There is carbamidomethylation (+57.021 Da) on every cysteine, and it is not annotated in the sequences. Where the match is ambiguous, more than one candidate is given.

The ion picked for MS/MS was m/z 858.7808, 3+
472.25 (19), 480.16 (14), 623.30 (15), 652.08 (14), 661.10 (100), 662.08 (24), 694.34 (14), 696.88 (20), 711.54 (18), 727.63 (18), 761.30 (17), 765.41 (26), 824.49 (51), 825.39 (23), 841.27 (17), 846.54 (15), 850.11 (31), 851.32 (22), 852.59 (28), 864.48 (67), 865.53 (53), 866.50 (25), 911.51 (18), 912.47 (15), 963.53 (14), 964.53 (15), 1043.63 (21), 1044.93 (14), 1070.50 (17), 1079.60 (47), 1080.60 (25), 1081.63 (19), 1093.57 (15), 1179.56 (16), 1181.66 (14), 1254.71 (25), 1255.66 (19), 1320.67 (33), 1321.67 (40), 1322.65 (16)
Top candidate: ADTTTPTPTAILAPGSPASPPGSLEPK 0.90
Monoisotopic mass: 2573.3225 Da
Error: -0.7 ppm
Cleavages seen: 7 of 26
From protein: Bromodomain-containing protein 2 (BRD2, P25440)
Residues: 283-309
Organism: Homo sapiens
Measured neutral mass: 2573.321 Da
Residues whose order the peaks leave open: A1-T4, T5-I11, L12-A13, P14-S16, P17-A18, P20-S23, L24-K27
Peak annotations: 472.25 is b5-H2O; 661.10 is y14 2+; 824.49 is y8; 825.39 is y8 isotope; 911.51 is y9; 1044.93 is b23 2+; 1070.50 is b11; 1079.60 is y11; 1080.60 is y11 isotope; 1093.57 is y23 2+; 1254.71 is b13; 1255.66 is b13 isotope; 1320.67 is y14

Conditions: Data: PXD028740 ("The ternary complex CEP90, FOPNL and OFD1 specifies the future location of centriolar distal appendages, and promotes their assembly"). The biological material was derived from Homo sapiens. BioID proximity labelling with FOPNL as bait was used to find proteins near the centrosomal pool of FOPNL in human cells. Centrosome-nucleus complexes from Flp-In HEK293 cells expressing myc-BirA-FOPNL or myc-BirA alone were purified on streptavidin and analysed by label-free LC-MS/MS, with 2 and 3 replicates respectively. Cleavage enzyme: trypsin. The measurements used Orbitrap Fusion as the mass spectrometer and CID for fragmentation. Fragment tolerance: 0.5 m/z.